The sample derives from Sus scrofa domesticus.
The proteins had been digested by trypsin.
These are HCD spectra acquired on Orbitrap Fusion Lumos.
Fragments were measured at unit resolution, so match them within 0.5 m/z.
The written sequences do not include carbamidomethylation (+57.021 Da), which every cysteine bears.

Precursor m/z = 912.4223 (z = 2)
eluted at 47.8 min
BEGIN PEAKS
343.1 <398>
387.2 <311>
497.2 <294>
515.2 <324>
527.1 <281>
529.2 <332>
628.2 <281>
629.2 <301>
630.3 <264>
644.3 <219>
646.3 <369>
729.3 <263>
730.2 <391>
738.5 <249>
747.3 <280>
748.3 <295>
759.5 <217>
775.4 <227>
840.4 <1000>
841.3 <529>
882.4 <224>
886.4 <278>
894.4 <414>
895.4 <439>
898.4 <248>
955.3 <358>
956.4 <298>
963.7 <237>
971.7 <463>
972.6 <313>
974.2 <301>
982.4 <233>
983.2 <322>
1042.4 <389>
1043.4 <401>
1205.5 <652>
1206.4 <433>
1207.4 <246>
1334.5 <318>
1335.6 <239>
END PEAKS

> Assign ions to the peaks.
343.1 b3; 529.2 y5; 644.3 y6; 840.4 y8; 841.3 y8 iso1; 955.3 y9; 1042.4 y10; 1205.5 y11; 1206.4 y11 iso1; 1334.5 y12; 1335.6 y12 iso1

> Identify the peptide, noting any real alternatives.
IDNFEYSDPVDGSISR(+10)
Estimated probability: 99%
Next best: nothing close

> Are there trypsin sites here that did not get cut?
None.

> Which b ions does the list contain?
b3.

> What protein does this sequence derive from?
Phosphoglucomutase-1 (A0A480K2R3), residues 499 to 514 (other genes whose proteins hold it: 18).